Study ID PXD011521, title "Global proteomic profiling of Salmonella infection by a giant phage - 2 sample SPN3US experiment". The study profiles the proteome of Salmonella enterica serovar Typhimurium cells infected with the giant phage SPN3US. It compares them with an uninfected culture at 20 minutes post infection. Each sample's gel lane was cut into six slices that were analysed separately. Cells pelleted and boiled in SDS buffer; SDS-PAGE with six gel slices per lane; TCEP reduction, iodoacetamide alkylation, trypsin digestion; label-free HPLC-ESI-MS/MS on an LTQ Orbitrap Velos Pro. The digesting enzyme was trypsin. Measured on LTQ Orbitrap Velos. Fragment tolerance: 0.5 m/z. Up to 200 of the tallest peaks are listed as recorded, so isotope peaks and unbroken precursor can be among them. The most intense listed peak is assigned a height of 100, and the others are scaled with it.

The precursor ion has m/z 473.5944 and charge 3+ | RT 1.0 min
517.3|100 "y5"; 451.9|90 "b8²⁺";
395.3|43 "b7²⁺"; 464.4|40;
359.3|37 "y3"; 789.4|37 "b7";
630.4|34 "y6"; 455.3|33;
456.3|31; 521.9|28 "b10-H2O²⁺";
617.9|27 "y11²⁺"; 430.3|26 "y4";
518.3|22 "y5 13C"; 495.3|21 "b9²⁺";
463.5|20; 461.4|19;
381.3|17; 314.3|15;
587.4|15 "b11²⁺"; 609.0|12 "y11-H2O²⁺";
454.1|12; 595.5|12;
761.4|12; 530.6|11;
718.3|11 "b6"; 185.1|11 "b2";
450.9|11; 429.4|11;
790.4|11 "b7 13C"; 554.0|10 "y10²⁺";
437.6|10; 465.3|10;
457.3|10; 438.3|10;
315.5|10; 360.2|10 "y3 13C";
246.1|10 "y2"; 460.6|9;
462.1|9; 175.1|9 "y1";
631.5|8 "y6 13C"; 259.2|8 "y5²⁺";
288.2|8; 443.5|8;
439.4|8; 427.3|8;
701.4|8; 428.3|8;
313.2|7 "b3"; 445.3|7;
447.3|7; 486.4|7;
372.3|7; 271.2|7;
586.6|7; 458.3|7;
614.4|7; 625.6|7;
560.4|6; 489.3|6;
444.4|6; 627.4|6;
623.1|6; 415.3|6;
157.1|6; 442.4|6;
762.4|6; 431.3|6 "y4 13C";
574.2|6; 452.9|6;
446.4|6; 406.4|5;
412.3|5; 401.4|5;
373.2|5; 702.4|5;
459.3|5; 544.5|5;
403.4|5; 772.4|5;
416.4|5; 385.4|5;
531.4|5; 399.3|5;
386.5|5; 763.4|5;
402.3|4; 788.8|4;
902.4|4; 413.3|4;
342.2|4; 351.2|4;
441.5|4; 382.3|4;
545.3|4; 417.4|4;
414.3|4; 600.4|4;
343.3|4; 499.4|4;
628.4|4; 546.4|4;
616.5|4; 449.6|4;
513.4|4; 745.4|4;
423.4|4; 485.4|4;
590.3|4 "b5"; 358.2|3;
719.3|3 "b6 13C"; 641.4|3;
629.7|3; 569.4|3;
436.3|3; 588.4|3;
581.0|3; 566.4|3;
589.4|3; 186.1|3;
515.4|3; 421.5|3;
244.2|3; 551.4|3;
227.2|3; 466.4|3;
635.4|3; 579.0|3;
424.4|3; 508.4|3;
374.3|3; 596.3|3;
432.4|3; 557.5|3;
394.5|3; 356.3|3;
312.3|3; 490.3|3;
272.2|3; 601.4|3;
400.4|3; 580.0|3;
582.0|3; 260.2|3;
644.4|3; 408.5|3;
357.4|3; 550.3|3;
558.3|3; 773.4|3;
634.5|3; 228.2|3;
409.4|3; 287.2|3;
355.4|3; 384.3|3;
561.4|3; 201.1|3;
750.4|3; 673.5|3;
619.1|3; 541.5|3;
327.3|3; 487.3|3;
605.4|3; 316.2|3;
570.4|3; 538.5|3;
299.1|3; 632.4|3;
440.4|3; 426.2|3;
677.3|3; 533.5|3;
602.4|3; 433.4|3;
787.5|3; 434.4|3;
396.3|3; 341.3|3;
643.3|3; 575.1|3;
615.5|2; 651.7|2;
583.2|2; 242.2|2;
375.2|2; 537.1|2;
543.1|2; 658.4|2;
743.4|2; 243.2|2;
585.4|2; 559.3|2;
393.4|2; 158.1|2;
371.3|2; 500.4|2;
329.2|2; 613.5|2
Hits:
1. AIQYNQAISALAR - firm, 99%
Mods: none
Molecular formula: C62H103N19O19
Theoretical neutral mass: 1417.7678 Da
Precursor error: -4.5 ppm
Intensity explained: 40%
Bonds covered: 10 of 12
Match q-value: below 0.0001
Neutral mass: 1417.761 Da